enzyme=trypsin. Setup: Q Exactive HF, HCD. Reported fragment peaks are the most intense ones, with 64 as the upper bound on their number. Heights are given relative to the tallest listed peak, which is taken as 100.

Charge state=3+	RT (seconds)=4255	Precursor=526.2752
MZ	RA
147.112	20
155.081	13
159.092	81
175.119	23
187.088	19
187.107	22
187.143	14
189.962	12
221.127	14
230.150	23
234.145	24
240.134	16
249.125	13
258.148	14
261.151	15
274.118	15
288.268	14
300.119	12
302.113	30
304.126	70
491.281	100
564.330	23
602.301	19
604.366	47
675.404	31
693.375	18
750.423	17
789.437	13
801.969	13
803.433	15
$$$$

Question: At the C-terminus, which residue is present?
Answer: The residue is lysine (K).

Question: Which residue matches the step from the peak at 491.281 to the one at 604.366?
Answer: gap=113.085; residue=leucine or isoleucine (L/I); residue mass=113.084

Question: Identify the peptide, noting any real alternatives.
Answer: {"TKWDAWNALGSLSK": "99%"}

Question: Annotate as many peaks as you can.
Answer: [(147.112, "y1"), (159.092, "imm(W)"), (230.150, "b2"), (234.145, "y2"), (274.118, "internal-WD-CO"), (302.113, "internal-WD"), (491.281, "y5"), (604.366, "y6"), (675.404, "y7"), (789.437, "y8")]

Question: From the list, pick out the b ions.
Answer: b2.

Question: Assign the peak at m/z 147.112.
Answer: At m/z 147.112: y1, corresponding to the last residue (K), charge 1+.

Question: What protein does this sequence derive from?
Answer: Enoyl-CoA delta isomerase 2 (ECI2, A0AAA9TZC7), residues 90 to 103.

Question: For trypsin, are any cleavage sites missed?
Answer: 1 left uncut: after K2.